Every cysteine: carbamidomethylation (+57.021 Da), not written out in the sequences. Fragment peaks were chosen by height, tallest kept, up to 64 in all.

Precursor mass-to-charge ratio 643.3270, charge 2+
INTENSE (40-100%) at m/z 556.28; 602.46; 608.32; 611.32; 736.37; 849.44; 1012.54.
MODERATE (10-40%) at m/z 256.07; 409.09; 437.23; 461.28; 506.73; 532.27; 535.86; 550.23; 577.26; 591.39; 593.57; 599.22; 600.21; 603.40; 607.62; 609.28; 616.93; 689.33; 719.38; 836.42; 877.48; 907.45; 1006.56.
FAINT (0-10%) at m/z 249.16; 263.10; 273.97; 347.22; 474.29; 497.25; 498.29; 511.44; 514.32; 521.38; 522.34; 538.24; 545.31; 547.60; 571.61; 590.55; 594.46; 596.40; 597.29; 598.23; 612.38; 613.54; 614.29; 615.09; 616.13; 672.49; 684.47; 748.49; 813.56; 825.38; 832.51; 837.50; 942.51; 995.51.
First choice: SSVYLQM[Oxidation]NSLK
P(correct): 99%
Formula: C55H92N14O19S; Calculated mass: 1284.6384 Da; Mass error: +0.8 ppm; Bond coverage: 7 of 10; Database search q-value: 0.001; Observed mass: 1284.639 Da; Residues whose order the peaks leave open: S9-K11
Peak annotations: 256.07: b3-H2O; 347.22: y3; 437.23: b4; 461.28: y4; 506.73: y8^2; 532.27: b5-H2O; 550.23: b5; 556.28: y9^2; 608.32: y5; 609.28: y5 iso1; 719.38: y6-NH3; 736.37: y6; 825.38: b7; 849.44: y7; 995.51: y8-NH3; 1012.54: y8

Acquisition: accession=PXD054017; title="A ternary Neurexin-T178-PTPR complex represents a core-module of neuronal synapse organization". The study's record names Mus musculus and Rattus norvegicus. Recorded for this sample: material: brain membrane fraction; treatment: affinity purification with anti-NLGN3; method: Orbitrap Elite, CID top10. Digest: trypsin. Fragmentation = CID. The fragment scans are low resolution (about ±0.5 m/z).